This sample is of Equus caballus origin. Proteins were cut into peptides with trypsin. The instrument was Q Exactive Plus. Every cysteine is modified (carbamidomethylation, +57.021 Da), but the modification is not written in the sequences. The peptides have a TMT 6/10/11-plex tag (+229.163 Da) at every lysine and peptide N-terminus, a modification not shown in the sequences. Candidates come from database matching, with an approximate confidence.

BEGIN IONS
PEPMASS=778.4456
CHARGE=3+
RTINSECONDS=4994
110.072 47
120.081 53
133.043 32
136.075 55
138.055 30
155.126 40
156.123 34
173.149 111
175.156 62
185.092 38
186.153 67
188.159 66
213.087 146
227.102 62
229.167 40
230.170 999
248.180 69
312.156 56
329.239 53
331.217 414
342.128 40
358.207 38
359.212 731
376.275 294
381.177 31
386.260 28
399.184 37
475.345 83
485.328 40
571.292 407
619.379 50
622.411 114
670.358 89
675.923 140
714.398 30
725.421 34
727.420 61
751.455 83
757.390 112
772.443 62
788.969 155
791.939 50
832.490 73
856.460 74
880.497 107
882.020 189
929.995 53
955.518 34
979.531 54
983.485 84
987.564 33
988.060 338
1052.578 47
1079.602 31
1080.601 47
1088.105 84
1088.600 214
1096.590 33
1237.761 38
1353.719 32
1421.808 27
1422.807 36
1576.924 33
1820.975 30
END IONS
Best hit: EPDVSPEIKEEFVK (moderate, 80%) or EPDVSPELKEEFVK (very low, 20%)
Explained peaks (top candidate): [(376.275, "y1"), (475.345, "y2"), (622.411, "y3"), (751.455, "y4"), (880.497, "y5"), (1237.761, "y6"), (619.379, "y6++"), (675.923, "y7++"), (1576.924, "y9"), (788.969, "y9++"), (832.490, "y10++"), (882.020, "y11++"), (988.060, "y13++"), (359.212, "b1"), (571.292, "b3"), (670.358, "b4"), (757.390, "b5"), (983.485, "b7"), (727.420, "b9++"), (791.939, "b10++"), (856.460, "b11++"), (929.995, "b12++"), (979.531, "b13++"), (331.217, "a1"), (772.443, "parent-H2O+++"), (185.092, "SP internal"), (213.087, "PD internal"), (227.102, "PE internal"), (312.156, "PDV internal"), (399.184, "PDVS internal"), (120.081, "F immonium"), (230.170, "cleaved tag")]